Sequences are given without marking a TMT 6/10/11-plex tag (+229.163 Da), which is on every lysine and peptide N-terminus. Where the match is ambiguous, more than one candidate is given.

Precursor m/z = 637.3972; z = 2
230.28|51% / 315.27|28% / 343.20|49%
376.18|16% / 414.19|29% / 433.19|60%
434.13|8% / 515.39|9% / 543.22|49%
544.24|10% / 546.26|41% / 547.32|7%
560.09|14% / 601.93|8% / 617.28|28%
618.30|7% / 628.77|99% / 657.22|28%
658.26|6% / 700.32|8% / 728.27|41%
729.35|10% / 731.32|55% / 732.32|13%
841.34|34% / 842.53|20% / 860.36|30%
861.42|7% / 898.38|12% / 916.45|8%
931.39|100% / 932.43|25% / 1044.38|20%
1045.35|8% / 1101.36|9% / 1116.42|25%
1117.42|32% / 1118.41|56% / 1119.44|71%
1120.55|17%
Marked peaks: a1 315.27; b1 343.20; y1 376.18; b2 414.19; y2 433.19; y2 isotope 434.13; b3 543.22; b3 isotope 544.24; y3 546.26; y3 isotope 547.32; y4 617.28; y4 isotope 618.30; b4 657.22; b4 isotope 658.26; a5 700.32; b5 728.27; b5 isotope 729.35; y5 731.32; y5 isotope 732.32; b6 841.34; b6 isotope 842.53; y6 860.36; y6 isotope 861.42; b7 898.38; y7 931.39; y7 isotope 932.43
Possible sequences:
* IAENALGK (prob. 99%)
Chemical formula: C51[13C]8H102N12[15N]2O16; Error: -0.7 ppm; Share of listed intensity explained: 63%; Bond coverage: 7 of 7; Protein: Heterogeneous nuclear ribonucleoprotein H3 (HNRNPH3, P31942); Position in protein: 69-76; Observed mass: 1272.780 Da; Peptide ends: one end was not made by the enzyme; Stretches of unproven order: none

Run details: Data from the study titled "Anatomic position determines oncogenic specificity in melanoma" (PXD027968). Species: Homo sapiens. Experimental condition: strain: WM3918; material: melanoma cells; genotype: CRKL overexpression; extract: anti-V5 immunoprecipitation; multiplexed groups: V5-tagged CRKL bait (6 replicates) and untagged CRKL control (5 replicates). The peptides result from digestion with trypsin. How were the spectra acquired? On Orbitrap Fusion Lumos, using CID. Fragment m/z values are accurate only to about 0.5.